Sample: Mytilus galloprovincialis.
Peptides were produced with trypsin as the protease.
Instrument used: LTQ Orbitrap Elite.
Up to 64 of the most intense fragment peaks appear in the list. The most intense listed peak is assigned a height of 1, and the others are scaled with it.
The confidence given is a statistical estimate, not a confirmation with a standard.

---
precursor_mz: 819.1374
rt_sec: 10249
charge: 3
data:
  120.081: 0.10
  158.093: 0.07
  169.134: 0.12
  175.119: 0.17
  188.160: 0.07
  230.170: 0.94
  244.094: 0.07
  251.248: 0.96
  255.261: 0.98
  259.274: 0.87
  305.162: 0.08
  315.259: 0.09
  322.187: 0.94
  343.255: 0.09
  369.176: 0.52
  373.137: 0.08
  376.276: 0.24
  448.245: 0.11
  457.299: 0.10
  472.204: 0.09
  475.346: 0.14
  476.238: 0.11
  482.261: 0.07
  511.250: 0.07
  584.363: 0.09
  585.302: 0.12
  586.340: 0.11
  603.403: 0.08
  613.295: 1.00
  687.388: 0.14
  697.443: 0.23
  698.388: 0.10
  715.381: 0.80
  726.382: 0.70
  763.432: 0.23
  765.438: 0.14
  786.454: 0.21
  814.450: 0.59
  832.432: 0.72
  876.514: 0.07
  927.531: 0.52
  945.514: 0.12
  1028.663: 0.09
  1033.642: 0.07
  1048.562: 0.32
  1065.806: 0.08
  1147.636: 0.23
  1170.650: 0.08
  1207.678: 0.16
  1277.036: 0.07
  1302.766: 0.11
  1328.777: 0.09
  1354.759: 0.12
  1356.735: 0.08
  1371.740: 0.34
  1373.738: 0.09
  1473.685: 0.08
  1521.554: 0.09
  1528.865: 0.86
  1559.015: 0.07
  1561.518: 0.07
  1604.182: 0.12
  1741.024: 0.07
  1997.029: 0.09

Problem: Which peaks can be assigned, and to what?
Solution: 120.08: Imm-F, 158.09: y_1-NH3, 175.12: y_1, 230.17: intact tag, 305.16: y_2-NH3, 315.26: a_1, 322.19: y_2, 343.26: b_1, 373.14: int. NEE, 457.30: b_2, 472.20: int. NEEV, 511.25: int. PGLQD, 584.36: int. PEK(+229.16), 586.34: b_3, 687.39: a_4, 697.44: int. LPEK(+229.16), 715.38: b_4, 786.45: a_5, 814.45: b_5, 832.43: y_7, 927.53: b_6, 945.51: y_8, 1048.56: y_16-NH3++, 1302.77: y_9, 1528.87: y_11, 1741.02: y_13

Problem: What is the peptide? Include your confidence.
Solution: (+229.16)-LNEEVLPEK(+229.16)IPGLQDFR
Confidence in the match: almost certain

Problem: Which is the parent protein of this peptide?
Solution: NADH dehydrogenase (Ubiquinone) 1 alpha subcomplex subunit 8 (MGAL_10B040702, A0A8B6DFL9), residues 98 to 114.